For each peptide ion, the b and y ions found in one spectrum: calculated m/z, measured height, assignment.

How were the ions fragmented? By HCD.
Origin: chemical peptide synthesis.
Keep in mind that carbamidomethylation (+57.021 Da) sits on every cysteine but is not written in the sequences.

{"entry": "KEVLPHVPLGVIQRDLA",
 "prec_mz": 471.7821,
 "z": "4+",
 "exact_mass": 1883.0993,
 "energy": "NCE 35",
 "msms": [[602.326, 100, "y5"], [535.821, 68, "b10^2"], [352.708, 62, "b6^2"], [402.242, 46, "b7^2"], [715.410, 43, "y6"], [803.477, 33, "b7"], [474.267, 22, "y4"], [358.208, 14, "y6^2"], [585.356, 13, "b11^2"], [450.769, 13, "b8^2"], [704.409, 13, "b6"], [470.297, 9, "b4"], [507.311, 9, "b9^2"], [1070.636, 6, "b10"], [561.330, 3, "b15^3"], [357.213, 3, "b3"], [258.145, 3, "b2"], [203.139, 2, "y2"], [301.666, 2, "y5^2"], [871.500, 2, "y8"], [841.491, 1, "b15^2"], [641.898, 1, "b12^2"], [541.322, 1, "y10^2"], [1013.614, 1, "b9"], [1169.704, 1, "b11"], [284.179, 1, "b5^2"], [659.385, 1, "y12^2"]]}

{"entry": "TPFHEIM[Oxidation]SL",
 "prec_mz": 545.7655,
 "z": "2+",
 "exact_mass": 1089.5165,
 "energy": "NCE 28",
 "msms": [[219.134, 100, "y2"], [132.102, 63, "y1"], [725.362, 53, "b6"], [872.397, 49, "b7"], [436.702, 45, "b7^2"], [612.278, 28, "b5"], [959.429, 23, "b8"], [480.218, 22, "b8^2"], [366.169, 17, "y3"], [363.184, 15, "b6^2"], [495.242, 14, "y8^2"], [483.235, 10, "b4"], [199.108, 8, "b2"], [892.423, 6, "y7"], [110.071, 5, "imm(H)"], [989.476, 5, "y8"], [346.176, 3, "b3"], [306.642, 2, "b5^2"]]}

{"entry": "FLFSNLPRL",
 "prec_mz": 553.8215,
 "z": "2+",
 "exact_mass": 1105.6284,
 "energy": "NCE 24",
 "msms": [[846.483, 100, "y7"], [261.160, 42, "b2"], [699.415, 34, "y6"], [385.256, 22, "y3"], [423.745, 19, "y7^2"], [612.383, 12, "y5"], [498.340, 8, "y4"], [408.228, 7, "b3"], [959.567, 5, "y8"], [722.387, 4, "b6"], [480.287, 4, "y8^2"], [495.260, 2, "b4"], [488.274, 2, "b8^2"], [609.303, 2, "b5"], [288.203, 1, "y2"], [132.102, 1, "y1"]]}